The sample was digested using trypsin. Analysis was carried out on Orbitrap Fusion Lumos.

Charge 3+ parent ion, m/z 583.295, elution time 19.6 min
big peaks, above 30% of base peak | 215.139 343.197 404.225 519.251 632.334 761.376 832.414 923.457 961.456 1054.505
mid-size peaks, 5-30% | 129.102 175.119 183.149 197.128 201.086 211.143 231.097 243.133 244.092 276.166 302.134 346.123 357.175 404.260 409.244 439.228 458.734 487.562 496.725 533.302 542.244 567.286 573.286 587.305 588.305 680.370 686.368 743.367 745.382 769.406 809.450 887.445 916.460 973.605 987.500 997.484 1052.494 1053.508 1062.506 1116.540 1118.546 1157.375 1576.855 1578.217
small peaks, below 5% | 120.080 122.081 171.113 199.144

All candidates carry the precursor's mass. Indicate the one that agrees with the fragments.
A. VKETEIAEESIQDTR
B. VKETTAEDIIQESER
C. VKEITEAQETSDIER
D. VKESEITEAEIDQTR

The answer is D.

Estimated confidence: 99%
Ion assignments: y1 = 175.12; IT-18 internal = 197.13; EA internal = 201.09; b2-17 = 211.14; IT internal = 215.14; TE internal = 231.10; EI internal = 243.13; DQ internal = 244.09; y2 = 276.17; TEA internal = 302.13; ESE internal = 346.12; IDQ internal = 357.18; y3 = 404.23; b8^2 = 458.73; y4 = 519.25; b5 = 573.29; y5 = 632.33; b6 = 686.37; y6-18 = 743.37; y6 = 761.38; b7-18 = 769.41; y7 = 832.41; b8 = 916.46; y8 = 961.46; b9 = 987.50; y9 = 1062.51; b10 = 1116.54